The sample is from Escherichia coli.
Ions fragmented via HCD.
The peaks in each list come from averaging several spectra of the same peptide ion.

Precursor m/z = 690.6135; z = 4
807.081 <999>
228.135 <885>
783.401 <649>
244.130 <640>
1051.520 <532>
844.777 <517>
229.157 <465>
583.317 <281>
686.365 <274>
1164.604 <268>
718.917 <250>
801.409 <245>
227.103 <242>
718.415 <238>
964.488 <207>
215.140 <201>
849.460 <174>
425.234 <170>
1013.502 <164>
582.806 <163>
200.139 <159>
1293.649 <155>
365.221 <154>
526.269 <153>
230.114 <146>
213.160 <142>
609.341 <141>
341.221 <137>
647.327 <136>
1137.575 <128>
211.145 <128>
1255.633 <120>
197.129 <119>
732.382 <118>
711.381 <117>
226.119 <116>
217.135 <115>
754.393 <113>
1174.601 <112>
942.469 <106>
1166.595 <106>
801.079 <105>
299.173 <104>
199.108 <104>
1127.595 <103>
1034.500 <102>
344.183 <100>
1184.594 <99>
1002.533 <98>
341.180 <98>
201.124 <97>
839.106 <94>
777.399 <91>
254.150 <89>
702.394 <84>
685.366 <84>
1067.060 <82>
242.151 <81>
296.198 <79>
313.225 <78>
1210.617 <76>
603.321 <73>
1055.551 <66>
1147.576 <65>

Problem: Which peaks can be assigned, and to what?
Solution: 603.32: y5+ | 702.39: y6+ +V | 849.46: y7+ +F | 425.23: y7++ | 964.49: y8+ +D | 1051.52: y9+ +S | 526.27: y9++ | 1164.60: y10+ +L | 582.81: y10++ | 1293.65: y11+ +E | 647.33: y11++ | 732.38: y13++ +GI | 1002.53: y18++ | 711.38: y19+++ +Q | 754.39: y20+++ +E | 1174.60: y21++ +S | 783.40: y21+++ | 807.08: y22+++ +A | 844.78: y23+++ +L | 228.14: b3+ +GAV | 341.22: b4+ +L | 685.37: y6-NH3+ | 1034.50: y9-NH3+ | 1147.58: y10-NH3+ | 200.14: a3+ | 313.23: a4+ | 686.37: parent-NH3++++ | 201.12: internal LS | 213.16: internal VL | 242.15: internal AGI

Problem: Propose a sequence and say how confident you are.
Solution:
- GAVLASEQALREAGIELSDFVRGNEK - 99%

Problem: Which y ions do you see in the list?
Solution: y5, y6, y7, y8, y9, y10, y11, y13, y18, y19, y20, y21, y22 and y23.

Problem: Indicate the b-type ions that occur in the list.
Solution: b3 and b4.